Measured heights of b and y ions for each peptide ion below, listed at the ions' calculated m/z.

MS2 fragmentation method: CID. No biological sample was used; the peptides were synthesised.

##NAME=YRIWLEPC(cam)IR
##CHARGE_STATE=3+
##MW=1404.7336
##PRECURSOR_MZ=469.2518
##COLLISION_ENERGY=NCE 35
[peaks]
Mz:175.119, rel_int:22, assignment:y1
Mz:217.132, rel_int:1, assignment:b3++
Mz:224.620, rel_int:1, assignment:y3++
Mz:273.147, rel_int:497, assignment:y4++
Mz:288.203, rel_int:21, assignment:y2
Mz:310.171, rel_int:27, assignment:b4++
Mz:320.172, rel_int:8, assignment:b2
Mz:337.668, rel_int:21, assignment:y5++
Mz:366.713, rel_int:124, assignment:b5++
Mz:394.210, rel_int:8, assignment:y6++
Mz:431.235, rel_int:1000, assignment:b6++
Mz:433.256, rel_int:19, assignment:b3
Mz:448.234, rel_int:47, assignment:y3
Mz:479.761, rel_int:8, assignment:b7++
Mz:487.250, rel_int:3, assignment:y7++
Mz:545.286, rel_int:627, assignment:y4
Mz:559.776, rel_int:5, assignment:b8++
Mz:616.318, rel_int:7, assignment:b9++
Mz:619.335, rel_int:45, assignment:b4
Mz:621.842, rel_int:2, assignment:y9++
Mz:674.329, rel_int:49, assignment:y5
Mz:732.419, rel_int:52, assignment:b5
Mz:787.413, rel_int:6, assignment:y6
Mz:861.462, rel_int:119, assignment:b6

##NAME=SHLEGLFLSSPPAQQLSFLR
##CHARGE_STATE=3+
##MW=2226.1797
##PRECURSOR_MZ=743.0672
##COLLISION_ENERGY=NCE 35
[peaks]
Mz:218.139, rel_int:2, assignment:y3++
Mz:234.116, rel_int:1, assignment:b4++
Mz:288.203, rel_int:23, assignment:y2
Mz:318.197, rel_int:9, assignment:y5++
Mz:319.169, rel_int:3, assignment:b6++
Mz:338.182, rel_int:8, assignment:b3
Mz:382.227, rel_int:6, assignment:y6++
Mz:392.703, rel_int:6, assignment:b7++
Mz:435.271, rel_int:86, assignment:y3
Mz:446.256, rel_int:8, assignment:y7++
Mz:449.245, rel_int:77, assignment:b8++
Mz:467.225, rel_int:6, assignment:b4
Mz:492.761, rel_int:12, assignment:b9++
Mz:522.303, rel_int:107, assignment:y4
Mz:524.246, rel_int:8, assignment:b5
Mz:530.301, rel_int:18, assignment:y9++
Mz:536.277, rel_int:35, assignment:b10++
Mz:578.827, rel_int:1000, assignment:y10++
Mz:584.803, rel_int:15, assignment:b11++
Mz:622.343, rel_int:178, assignment:y11++
Mz:633.330, rel_int:14, assignment:b12++
Mz:635.388, rel_int:63, assignment:y5
Mz:637.330, rel_int:70, assignment:b6
Mz:665.859, rel_int:57, assignment:y12++
Mz:668.848, rel_int:51, assignment:b13++
Mz:722.401, rel_int:85, assignment:y13++
Mz:732.878, rel_int:36, assignment:b14++
Mz:763.446, rel_int:69, assignment:y6
Mz:784.399, rel_int:75, assignment:b7
Mz:795.936, rel_int:46, assignment:y14++
Mz:796.907, rel_int:59, assignment:b15++
Mz:852.478, rel_int:12, assignment:y15++
Mz:853.449, rel_int:90, assignment:b16++
Mz:880.988, rel_int:17, assignment:y16++
Mz:891.505, rel_int:56, assignment:y7
Mz:897.483, rel_int:169, assignment:b8
Mz:945.510, rel_int:13, assignment:y17++
Mz:962.542, rel_int:46, assignment:y8
Mz:970.499, rel_int:67, assignment:b18++
Mz:984.515, rel_int:104, assignment:b9
Mz:1027.041, rel_int:42, assignment:b19++
Mz:1059.595, rel_int:109, assignment:y9
Mz:1070.581, rel_int:6, assignment:y19++
Mz:1071.547, rel_int:308, assignment:b10
Mz:1156.647, rel_int:302, assignment:y10
Mz:1168.600, rel_int:5, assignment:b11
Mz:1243.679, rel_int:34, assignment:y11
Mz:1265.652, rel_int:1, assignment:b12
Mz:1330.711, rel_int:9, assignment:y12
Mz:1336.690, rel_int:6, assignment:b13
Mz:1464.748, rel_int:2, assignment:b14
Mz:1592.807, rel_int:2, assignment:b15
Mz:1705.891, rel_int:1, assignment:b16

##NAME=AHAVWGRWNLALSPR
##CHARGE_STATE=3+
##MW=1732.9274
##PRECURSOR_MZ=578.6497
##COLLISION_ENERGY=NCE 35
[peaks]
Mz:175.119, rel_int:2, assignment:y1
Mz:180.106, rel_int:1, assignment:y3++
Mz:190.108, rel_int:1, assignment:b4++
Mz:209.103, rel_int:125, assignment:b2
Mz:272.166, rel_int:5, assignment:y5++
Mz:272.172, rel_int:5, assignment:y2
Mz:280.140, rel_int:93, assignment:b3
Mz:283.148, rel_int:1, assignment:b5++
Mz:359.204, rel_int:14, assignment:y3
Mz:379.209, rel_int:39, assignment:b4
Mz:385.730, rel_int:2, assignment:y7++
Mz:389.709, rel_int:6, assignment:b7++
Mz:472.288, rel_int:41, assignment:y4
Mz:482.749, rel_int:7, assignment:b8++
Mz:539.770, rel_int:25, assignment:b9++
Mz:543.325, rel_int:57, assignment:y5
Mz:556.820, rel_int:27, assignment:y9++
Mz:565.288, rel_int:31, assignment:b5
Mz:585.331, rel_int:23, assignment:y10++
Mz:596.312, rel_int:29, assignment:b10++
Mz:622.310, rel_int:8, assignment:b6
Mz:631.831, rel_int:55, assignment:b11++
Mz:656.409, rel_int:22, assignment:y6
Mz:678.370, rel_int:170, assignment:y11++
Mz:688.373, rel_int:19, assignment:b12++
Mz:727.904, rel_int:364, assignment:y12++
Mz:763.423, rel_int:1000, assignment:y13++
Mz:770.452, rel_int:10, assignment:y7
Mz:778.411, rel_int:2, assignment:b7
Mz:780.415, rel_int:2, assignment:b14++
Mz:831.952, rel_int:3, assignment:y14++
Mz:956.531, rel_int:14, assignment:y8
Mz:964.490, rel_int:1, assignment:b8
Mz:1078.533, rel_int:1, assignment:b9
Mz:1169.654, rel_int:1, assignment:y10
Mz:1191.617, rel_int:1, assignment:b10
Mz:1262.654, rel_int:1, assignment:b11

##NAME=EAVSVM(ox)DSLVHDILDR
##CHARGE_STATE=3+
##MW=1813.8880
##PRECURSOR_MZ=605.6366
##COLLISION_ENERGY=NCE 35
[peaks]
Mz:175.119, rel_int:2, assignment:y1
Mz:201.087, rel_int:15, assignment:b2
Mz:202.119, rel_int:3, assignment:y3++
Mz:290.146, rel_int:5, assignment:y2
Mz:300.155, rel_int:11, assignment:b3
Mz:316.174, rel_int:7, assignment:y5++
Mz:384.704, rel_int:57, assignment:y6++
Mz:387.187, rel_int:4, assignment:b4
Mz:403.230, rel_int:47, assignment:y3
Mz:434.238, rel_int:22, assignment:y7++
Mz:486.256, rel_int:8, assignment:b5
Mz:490.780, rel_int:62, assignment:y8++
Mz:516.314, rel_int:13, assignment:y4
Mz:534.296, rel_int:52, assignment:y9++
Mz:591.809, rel_int:200, assignment:y10++
Mz:631.341, rel_int:8, assignment:y5
Mz:633.291, rel_int:14, assignment:b6
Mz:650.298, rel_int:3, assignment:b12++
Mz:665.327, rel_int:1000, assignment:y11++
Mz:706.840, rel_int:4, assignment:b13++
Mz:714.861, rel_int:271, assignment:y12++
Mz:748.318, rel_int:10, assignment:b7
Mz:758.377, rel_int:867, assignment:y13++
Mz:763.382, rel_int:8, assignment:b14++
Mz:768.400, rel_int:35, assignment:y6
Mz:807.911, rel_int:137, assignment:y14++
Mz:820.895, rel_int:7, assignment:b15++
Mz:835.350, rel_int:8, assignment:b8
Mz:867.468, rel_int:2, assignment:y7
Mz:948.434, rel_int:1, assignment:b9
Mz:980.552, rel_int:3, assignment:y8
Mz:1182.611, rel_int:1, assignment:y10

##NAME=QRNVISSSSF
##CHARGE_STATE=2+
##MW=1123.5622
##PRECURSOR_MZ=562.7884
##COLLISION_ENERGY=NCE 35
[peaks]
Mz:166.086, rel_int:97, assignment:y1
Mz:253.118, rel_int:269, assignment:y2
Mz:285.167, rel_int:35, assignment:b2
Mz:306.185, rel_int:8, assignment:b5++
Mz:340.150, rel_int:117, assignment:y3
Mz:349.701, rel_int:15, assignment:b6++
Mz:393.217, rel_int:36, assignment:b7++
Mz:399.210, rel_int:33, assignment:b3
Mz:427.182, rel_int:212, assignment:y4
Mz:436.733, rel_int:53, assignment:b8++
Mz:480.249, rel_int:313, assignment:b9++
Mz:498.278, rel_int:177, assignment:b4
Mz:514.214, rel_int:684, assignment:y5
Mz:611.362, rel_int:1000, assignment:b5
Mz:627.298, rel_int:145, assignment:y6
Mz:698.394, rel_int:283, assignment:b6
Mz:726.367, rel_int:13, assignment:y7
Mz:785.426, rel_int:229, assignment:b7
Mz:840.410, rel_int:52, assignment:y8
Mz:872.458, rel_int:316, assignment:b8
Mz:959.490, rel_int:151, assignment:b9
Mz:996.511, rel_int:6, assignment:y9

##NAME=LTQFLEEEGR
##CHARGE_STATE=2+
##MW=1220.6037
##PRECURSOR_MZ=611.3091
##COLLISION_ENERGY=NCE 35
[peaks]
Mz:175.119, rel_int:10, assignment:y1
Mz:215.139, rel_int:91, assignment:b2
Mz:232.140, rel_int:178, assignment:y2
Mz:310.138, rel_int:8, assignment:y5++
Mz:343.198, rel_int:141, assignment:b3
Mz:361.183, rel_int:277, assignment:y3
Mz:366.680, rel_int:39, assignment:y6++
Mz:490.226, rel_int:846, assignment:y4
Mz:490.266, rel_int:846, assignment:b4
Mz:504.243, rel_int:904, assignment:y8++
Mz:554.767, rel_int:265, assignment:y9++
Mz:603.350, rel_int:380, assignment:b5
Mz:619.268, rel_int:872, assignment:y5
Mz:732.352, rel_int:1000, assignment:y6
Mz:732.393, rel_int:1000, assignment:b6
Mz:861.435, rel_int:110, assignment:b7
Mz:879.421, rel_int:993, assignment:y7
Mz:990.478, rel_int:170, assignment:b8
Mz:1007.479, rel_int:411, assignment:y8
Mz:1047.499, rel_int:41, assignment:b9
Mz:1108.527, rel_int:52, assignment:y9

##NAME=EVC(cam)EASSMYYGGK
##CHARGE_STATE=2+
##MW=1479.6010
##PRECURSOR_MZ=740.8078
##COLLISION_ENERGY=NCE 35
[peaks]
Mz:229.118, rel_int:5, assignment:b2
Mz:261.156, rel_int:170, assignment:y3
Mz:389.149, rel_int:42, assignment:b3
Mz:403.181, rel_int:2, assignment:y7++
Mz:424.219, rel_int:316, assignment:y4
Mz:482.216, rel_int:3, assignment:y9++
Mz:518.192, rel_int:64, assignment:b4
Mz:587.282, rel_int:365, assignment:y5
Mz:589.229, rel_int:148, assignment:b5
Mz:626.752, rel_int:729, assignment:y11++
Mz:676.261, rel_int:114, assignment:b6
Mz:676.286, rel_int:114, assignment:y12++
Mz:718.323, rel_int:340, assignment:y6
Mz:763.293, rel_int:31, assignment:b7
Mz:805.355, rel_int:607, assignment:y7
Mz:892.387, rel_int:1000, assignment:y8
Mz:894.333, rel_int:70, assignment:b8
Mz:963.424, rel_int:474, assignment:y9
Mz:1057.396, rel_int:105, assignment:b9
Mz:1092.467, rel_int:271, assignment:y10
Mz:1220.460, rel_int:240, assignment:b10
Mz:1252.497, rel_int:139, assignment:y11
Mz:1277.481, rel_int:34, assignment:b11
Mz:1334.503, rel_int:44, assignment:b12
Mz:1351.566, rel_int:16, assignment:y12

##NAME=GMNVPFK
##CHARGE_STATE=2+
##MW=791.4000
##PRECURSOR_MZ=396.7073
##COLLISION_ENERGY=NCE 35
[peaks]
Mz:147.113, rel_int:39, assignment:y1
Mz:189.069, rel_int:224, assignment:b2
Mz:294.181, rel_int:32, assignment:y2
Mz:303.112, rel_int:161, assignment:b3
Mz:368.197, rel_int:43, assignment:y6++
Mz:391.234, rel_int:321, assignment:y3
Mz:402.181, rel_int:28, assignment:b4
Mz:490.302, rel_int:156, assignment:y4
Mz:499.233, rel_int:17, assignment:b5
Mz:604.345, rel_int:1000, assignment:y5
Mz:646.302, rel_int:41, assignment:b6
Mz:735.386, rel_int:1, assignment:y6

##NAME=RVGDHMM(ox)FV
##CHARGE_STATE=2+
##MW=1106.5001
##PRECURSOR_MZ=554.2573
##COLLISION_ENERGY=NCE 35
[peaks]
Mz:256.177, rel_int:6, assignment:b2
Mz:265.155, rel_int:75, assignment:y2
Mz:283.146, rel_int:28, assignment:b5++
Mz:313.198, rel_int:17, assignment:b3
Mz:348.666, rel_int:132, assignment:b6++
Mz:398.162, rel_int:14, assignment:y6++
Mz:412.190, rel_int:90, assignment:y3
Mz:422.184, rel_int:1000, assignment:b7++
Mz:428.225, rel_int:114, assignment:b4
Mz:476.207, rel_int:21, assignment:y8++
Mz:495.718, rel_int:885, assignment:b8++
Mz:543.231, rel_int:51, assignment:y4
Mz:565.284, rel_int:132, assignment:b5
Mz:680.289, rel_int:48, assignment:y5
Mz:696.325, rel_int:181, assignment:b6
Mz:795.316, rel_int:5, assignment:y6
Mz:843.360, rel_int:105, assignment:b7
Mz:852.338, rel_int:8, assignment:y7
Mz:951.406, rel_int:4, assignment:y8
Mz:990.428, rel_int:7, assignment:b8

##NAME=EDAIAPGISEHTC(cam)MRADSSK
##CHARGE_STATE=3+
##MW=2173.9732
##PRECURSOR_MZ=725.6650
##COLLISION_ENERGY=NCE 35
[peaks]
Mz:234.145, rel_int:2, assignment:y2
Mz:245.077, rel_int:7, assignment:b2
Mz:254.124, rel_int:2, assignment:y5++
Mz:316.114, rel_int:29, assignment:b3
Mz:321.177, rel_int:15, assignment:y3
Mz:429.198, rel_int:26, assignment:b4
Mz:436.204, rel_int:1, assignment:y4
Mz:500.235, rel_int:40, assignment:b5
Mz:507.241, rel_int:2, assignment:y5
Mz:528.234, rel_int:10, assignment:y9++
Mz:597.288, rel_int:15, assignment:b6
Mz:611.291, rel_int:4, assignment:b12++
Mz:654.309, rel_int:2, assignment:b7
Mz:661.285, rel_int:14, assignment:y11++
Mz:663.342, rel_int:3, assignment:y6
Mz:691.306, rel_int:3, assignment:b13++
Mz:704.801, rel_int:41, assignment:y12++
Mz:761.343, rel_int:8, assignment:y13++
Mz:767.393, rel_int:3, assignment:b8
Mz:789.854, rel_int:30, assignment:y14++
Mz:794.383, rel_int:1, assignment:y7
Mz:834.877, rel_int:1, assignment:b15++
Mz:838.380, rel_int:1000, assignment:y15++
Mz:854.425, rel_int:1, assignment:b9
Mz:870.396, rel_int:2, assignment:b16++
Mz:873.898, rel_int:554, assignment:y16++
Mz:927.909, rel_int:5, assignment:b17++
Mz:930.441, rel_int:86, assignment:y17++
Mz:954.413, rel_int:2, assignment:y8
Mz:965.959, rel_int:53, assignment:y18++
Mz:971.425, rel_int:1, assignment:b18++
Mz:983.468, rel_int:3, assignment:b10
Mz:1014.941, rel_int:4, assignment:b19++
Mz:1023.473, rel_int:7, assignment:y19++
Mz:1055.461, rel_int:1, assignment:y9
Mz:1192.520, rel_int:1, assignment:y10
Mz:1221.575, rel_int:1, assignment:b12

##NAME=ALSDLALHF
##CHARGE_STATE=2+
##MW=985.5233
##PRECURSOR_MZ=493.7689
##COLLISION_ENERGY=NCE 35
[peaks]
Mz:166.086, rel_int:96, assignment:y1
Mz:185.128, rel_int:246, assignment:b2
Mz:244.137, rel_int:1, assignment:y4++
Mz:272.160, rel_int:58, assignment:b3
Mz:303.145, rel_int:173, assignment:y2
Mz:387.187, rel_int:80, assignment:b4
Mz:401.708, rel_int:98, assignment:y7++
Mz:411.229, rel_int:176, assignment:b8++
Mz:416.229, rel_int:148, assignment:y3
Mz:458.250, rel_int:42, assignment:y8++
Mz:487.266, rel_int:210, assignment:y4
Mz:500.271, rel_int:33, assignment:b5
Mz:571.309, rel_int:103, assignment:b6
Mz:600.350, rel_int:84, assignment:y5
Mz:684.393, rel_int:106, assignment:b7
Mz:715.377, rel_int:96, assignment:y6
Mz:802.409, rel_int:1000, assignment:y7
Mz:821.452, rel_int:260, assignment:b8
Mz:915.493, rel_int:3, assignment:y8

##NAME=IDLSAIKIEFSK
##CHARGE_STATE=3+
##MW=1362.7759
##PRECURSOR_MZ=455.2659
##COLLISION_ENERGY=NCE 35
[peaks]
Mz:147.113, rel_int:2, assignment:y1
Mz:191.110, rel_int:2, assignment:y3++
Mz:229.118, rel_int:249, assignment:b2
Mz:234.145, rel_int:4, assignment:y2
Mz:255.632, rel_int:3, assignment:y4++
Mz:312.174, rel_int:6, assignment:y5++
Mz:342.202, rel_int:32, assignment:b3
Mz:371.229, rel_int:5, assignment:b7++
Mz:376.221, rel_int:31, assignment:y6++
Mz:381.213, rel_int:25, assignment:y3
Mz:427.771, rel_int:8, assignment:b8++
Mz:429.234, rel_int:12, assignment:b4
Mz:432.763, rel_int:40, assignment:y7++
Mz:468.282, rel_int:78, assignment:y8++
Mz:492.292, rel_int:5, assignment:b9++
Mz:500.271, rel_int:10, assignment:b5
Mz:510.256, rel_int:16, assignment:y4
Mz:511.798, rel_int:241, assignment:y9++
Mz:565.826, rel_int:2, assignment:b10++
Mz:568.340, rel_int:1000, assignment:y10++
Mz:609.342, rel_int:2, assignment:b11++
Mz:613.356, rel_int:10, assignment:b6
Mz:623.340, rel_int:25, assignment:y5
Mz:625.853, rel_int:814, assignment:y11++
Mz:741.451, rel_int:9, assignment:b7
Mz:751.435, rel_int:10, assignment:y6
Mz:854.535, rel_int:1, assignment:b8
Mz:864.519, rel_int:4, assignment:y7
Mz:935.556, rel_int:3, assignment:y8
Mz:983.577, rel_int:1, assignment:b9
Mz:1022.588, rel_int:2, assignment:y9

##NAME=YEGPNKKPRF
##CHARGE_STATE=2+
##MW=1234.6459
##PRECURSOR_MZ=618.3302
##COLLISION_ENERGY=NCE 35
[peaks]
Mz:293.113, rel_int:23, assignment:b2
Mz:322.187, rel_int:6, assignment:y2
Mz:338.219, rel_int:6, assignment:y5++
Mz:345.166, rel_int:4, assignment:b6++
Mz:350.135, rel_int:15, assignment:b3
Mz:395.240, rel_int:8, assignment:y6++
Mz:419.240, rel_int:189, assignment:y3
Mz:443.767, rel_int:81, assignment:y7++
Mz:447.187, rel_int:3, assignment:b4
Mz:472.277, rel_int:1000, assignment:y8++
Mz:535.791, rel_int:124, assignment:b9++
Mz:536.799, rel_int:97, assignment:y9++
Mz:547.335, rel_int:161, assignment:y4
Mz:561.230, rel_int:19, assignment:b5
Mz:675.430, rel_int:44, assignment:y5
Mz:689.325, rel_int:28, assignment:b6
Mz:789.473, rel_int:20, assignment:y6
Mz:817.420, rel_int:61, assignment:b7
Mz:886.526, rel_int:37, assignment:y7
Mz:914.473, rel_int:3, assignment:b8
Mz:943.547, rel_int:90, assignment:y8
Mz:1070.574, rel_int:1, assignment:b9
Mz:1072.590, rel_int:5, assignment:y9

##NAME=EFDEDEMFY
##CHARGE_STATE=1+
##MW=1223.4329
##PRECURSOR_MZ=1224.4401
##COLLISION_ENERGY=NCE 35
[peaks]
Mz:392.145, rel_int:17, assignment:b3
Mz:460.190, rel_int:4, assignment:y3
Mz:521.188, rel_int:32, assignment:b4
Mz:589.233, rel_int:11, assignment:y4
Mz:636.215, rel_int:58, assignment:b5
Mz:704.260, rel_int:7, assignment:y5
Mz:765.257, rel_int:112, assignment:b6
Mz:833.302, rel_int:18, assignment:y6
Mz:896.298, rel_int:469, assignment:b7
Mz:948.329, rel_int:9, assignment:y7
Mz:1043.366, rel_int:1000, assignment:b8
Mz:1095.398, rel_int:6, assignment:y8